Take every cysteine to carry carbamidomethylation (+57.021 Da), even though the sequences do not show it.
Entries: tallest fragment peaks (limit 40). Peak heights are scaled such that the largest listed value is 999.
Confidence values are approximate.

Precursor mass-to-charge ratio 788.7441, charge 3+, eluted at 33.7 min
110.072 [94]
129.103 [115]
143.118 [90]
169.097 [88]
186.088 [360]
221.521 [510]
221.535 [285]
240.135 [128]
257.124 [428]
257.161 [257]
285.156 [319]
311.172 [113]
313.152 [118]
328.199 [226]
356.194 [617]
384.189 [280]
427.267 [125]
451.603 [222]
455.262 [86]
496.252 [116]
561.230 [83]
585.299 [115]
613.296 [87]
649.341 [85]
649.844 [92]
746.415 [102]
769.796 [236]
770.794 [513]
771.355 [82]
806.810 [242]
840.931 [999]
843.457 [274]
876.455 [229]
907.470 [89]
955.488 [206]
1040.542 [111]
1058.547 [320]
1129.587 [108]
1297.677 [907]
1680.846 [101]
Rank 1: GGAVAVSAAPGSAAPAAGSAPAAAEEKK
Match probability: 90%
Molecular formula: C100H166N30O36; Monoisotopic mass: 2363.2081 Da; Precursor mass error: +1.0 ppm; Bonds covered: 11 of 27; Protein: Large ribosomal subunit protein P2 (RPLP2, P05387); Residues: 68-95; Species: Homo sapiens; Observed mass: 2363.210 Da; Order taken from the database: G1-A3, S7-A8, P10-A14, P15-A16, G18-A20, A22-K28
Peak labels:
110.072 [94] ?
129.103 [115] y1-H2O
143.118 [90] ?
169.097 [88] AP internal
186.088 [360] b3
221.521 [510] ?
221.535 [285] ?
240.135 [128] AAP internal
257.124 [428] ?
257.161 [257] a4
285.156 [319] b4
311.172 [113] AAPA internal
313.152 [118] APGS internal
328.199 [226] a5
356.194 [617] b5
384.189 [280] PGSAA internal
427.267 [125] a6
451.603 [222] ?
455.262 [86] b6
496.252 [116] ?
561.230 [83] ?
585.299 [115] ?
613.296 [87] ?
649.341 [85] y14++
649.844 [92] y14++ isotope
746.415 [102] y7
769.796 [236] ?
770.794 [513] ?
771.355 [82] ?
806.810 [242] ?
840.931 [999] y19++
843.457 [274] y8
876.455 [229] y20++
907.470 [89] b12-H2O
955.488 [206] y22++
1040.542 [111] y24++
1058.547 [320] y11
1129.587 [108] y12
1297.677 [907] y14
1680.846 [101] y19

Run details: Origin (species): Homo sapiens. Recorded for this sample: material: kidney tissue; method: LC-MS/MS, Q Exactive HF. The method of fragmentation was HCD.